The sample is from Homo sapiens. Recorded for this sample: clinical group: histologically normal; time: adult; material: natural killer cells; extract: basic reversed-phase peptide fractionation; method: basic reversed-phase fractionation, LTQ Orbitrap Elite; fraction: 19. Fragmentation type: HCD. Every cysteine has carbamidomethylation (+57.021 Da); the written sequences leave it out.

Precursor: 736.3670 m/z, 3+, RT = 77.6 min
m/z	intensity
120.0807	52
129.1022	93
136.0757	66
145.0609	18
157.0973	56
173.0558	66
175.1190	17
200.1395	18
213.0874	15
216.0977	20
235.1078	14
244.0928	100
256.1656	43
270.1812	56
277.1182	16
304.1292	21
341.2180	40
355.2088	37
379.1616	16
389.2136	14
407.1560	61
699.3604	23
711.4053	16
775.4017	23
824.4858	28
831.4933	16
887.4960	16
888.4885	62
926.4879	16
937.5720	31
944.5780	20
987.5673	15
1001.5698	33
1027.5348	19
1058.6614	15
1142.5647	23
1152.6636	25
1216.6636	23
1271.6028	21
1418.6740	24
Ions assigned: 244.0928 (b2), 129.1022 (y1-H2O), 136.0757 (imm(Y)), 173.0558 (b1), 407.1560 (b3), 270.1812 (LVG internal), 157.0973 (VG internal), 120.0807 (imm(F)), 355.2088 (y3), 1418.6740 (y12), 699.3604 (y6), 1142.5647 (y10), 1271.6028 (y11), 216.0977 (a2), 1027.5348 (y9), 145.0609 (a1), 200.1395 (y2-H2O), 379.1616 (a3), 277.1182 (FE internal), 926.4879 (y8), 235.1078 (AY internal)
Proposed peptides: {"(+43.01)-EAYLVGLFEDTNLCAIHAK": "firm"}
Modified residues: carbamylation on the N-terminus
Formula: C98H151N25O31S
Theoretical neutral mass: 2206.0729 Da
Mass error: +2.9 ppm
Backbone bonds with an ion: 10 of 18
Measured neutral mass: 2206.079 Da
Order not shown by the fragments: L4-L7, N12-L13, C14-I16, H17-K19